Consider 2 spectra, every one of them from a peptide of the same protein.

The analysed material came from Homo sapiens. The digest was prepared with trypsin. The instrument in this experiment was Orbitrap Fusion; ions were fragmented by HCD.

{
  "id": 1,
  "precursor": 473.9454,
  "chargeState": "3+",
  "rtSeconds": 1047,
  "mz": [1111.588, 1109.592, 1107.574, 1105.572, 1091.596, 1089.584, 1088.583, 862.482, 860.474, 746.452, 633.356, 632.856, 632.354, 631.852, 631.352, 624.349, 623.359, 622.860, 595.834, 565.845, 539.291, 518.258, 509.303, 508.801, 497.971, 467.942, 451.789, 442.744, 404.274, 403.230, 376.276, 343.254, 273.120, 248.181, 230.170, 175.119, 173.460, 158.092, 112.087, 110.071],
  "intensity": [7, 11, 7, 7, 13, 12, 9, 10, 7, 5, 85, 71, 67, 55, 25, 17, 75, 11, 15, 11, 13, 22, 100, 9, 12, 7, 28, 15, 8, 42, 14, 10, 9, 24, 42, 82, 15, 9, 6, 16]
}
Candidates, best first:
- (tmt)-LSK(tmt)DDIDR 99%
Ions assigned:
* 112.087 = immonium R-NH3
* 158.092 = y1-NH3
* 175.119 = y1
* 230.170 = whole tag
* 273.120 = y2-NH3
* 343.254 = b1
* 403.230 = y3
* 451.789 = b4 2+
* 467.942 = p-H2O 3+
* 509.303 = b5 2+
* 518.258 = y4
* 539.291 = y7 2+
* 565.845 = b6 2+
* 623.359 = b7 2+

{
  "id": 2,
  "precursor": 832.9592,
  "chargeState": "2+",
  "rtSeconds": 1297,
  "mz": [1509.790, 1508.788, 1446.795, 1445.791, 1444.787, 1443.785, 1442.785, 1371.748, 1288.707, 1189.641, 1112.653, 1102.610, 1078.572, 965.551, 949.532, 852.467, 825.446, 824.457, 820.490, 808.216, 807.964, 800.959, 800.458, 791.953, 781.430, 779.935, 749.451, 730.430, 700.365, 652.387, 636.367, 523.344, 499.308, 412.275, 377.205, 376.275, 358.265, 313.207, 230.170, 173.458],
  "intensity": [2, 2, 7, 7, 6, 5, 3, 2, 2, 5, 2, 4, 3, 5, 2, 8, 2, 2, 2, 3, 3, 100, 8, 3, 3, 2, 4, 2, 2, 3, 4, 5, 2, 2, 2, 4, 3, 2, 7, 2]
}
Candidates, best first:
- (tmt)-M(ox)VSHLAEEFK(tmt) 99%
Ions assigned:
* 230.170 = whole tag
* 358.265 = y1-H2O
* 376.275 = y1
* 377.205 = b1
* 412.275 = b2-CH4SO
* 499.308 = b3-CH4SO
* 523.344 = y2
* 636.367 = b4-CH4SO
* 652.387 = y3
* 700.365 = b4
* 749.451 = b5-CH4SO
* 781.430 = y4
* 800.959 = p-CH4SO 2+
* 820.490 = b6-CH4SO
* 852.467 = y5
* 949.532 = b7-CH4SO
* 965.551 = y6
* 1078.572 = b8-CH4SO
* 1102.610 = y7
* 1189.641 = y8
* 1288.707 = y9

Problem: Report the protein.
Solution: Heat shock-related 70 kDa protein 2 (HSPA2, P54652).

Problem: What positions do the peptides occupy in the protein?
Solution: MVSHLAEEFK (240-249), LSKDDIDR (513-520).

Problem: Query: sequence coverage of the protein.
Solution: Together they cover 18 out of 639 residues (3%).